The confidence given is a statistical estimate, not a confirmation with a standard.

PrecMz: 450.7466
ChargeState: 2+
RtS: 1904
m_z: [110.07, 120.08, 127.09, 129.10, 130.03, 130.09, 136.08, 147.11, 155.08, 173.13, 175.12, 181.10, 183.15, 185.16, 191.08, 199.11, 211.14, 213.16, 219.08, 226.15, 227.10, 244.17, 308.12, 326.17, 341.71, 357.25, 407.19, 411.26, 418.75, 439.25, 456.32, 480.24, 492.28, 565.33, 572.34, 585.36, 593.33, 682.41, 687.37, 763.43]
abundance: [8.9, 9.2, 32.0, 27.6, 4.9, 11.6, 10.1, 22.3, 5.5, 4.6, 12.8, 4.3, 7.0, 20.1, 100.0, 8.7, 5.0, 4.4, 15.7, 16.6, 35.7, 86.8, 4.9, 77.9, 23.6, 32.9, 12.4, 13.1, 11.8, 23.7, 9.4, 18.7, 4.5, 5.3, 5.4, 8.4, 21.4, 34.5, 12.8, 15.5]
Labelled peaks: 147.11 (y1 +K), 244.17 (y2 +P), 357.25 (y3 +L), 456.32 (y4 +V), 585.36 (y5 +E), 682.41 (y6 +P), 341.71 (y6^2), 219.08 (b2 +M(ox)A), 129.10 (y1-H2O), 130.09 (y1-NH3), 226.15 (y2-H2O), 155.08 (b2-CH4SO), 480.24 (b5-CH4SO), 593.33 (b6-CH4SO), 191.08 (a2), 418.75 (precursor-CH4SO^2), 183.15 (int(LP-CO)), 185.16 (int(VL-CO)), 199.11 (int(PE-CO)), 211.14 (int(LP)), 213.16 (int(VL)), 227.10 (int(PE)), 326.17 (int(PEV)), 439.25 (int(PEVL))
Possible identities:
* M(ox)APEVLPK (99%)
Modifications: oxidation on M1; Formula: C40H69N9O12S; Matched intensity: 80%; Bonds covered: 6 of 7; Protein match: Cytochrome c oxidase subunit 6C (COX6C, P09669); Location: 1-8; Species: Homo sapiens; Residues whose order the peaks leave open: M1-A2

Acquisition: The specimen is from Homo sapiens. Experimental condition: clinical group: histologically normal; time: adult; material: heart; extract: SDS-PAGE gel protein fractionation; method: gel fractionation, LTQ Orbitrap Elite; fraction: 21. Digest: trypsin. Peptide fragmentation: HCD.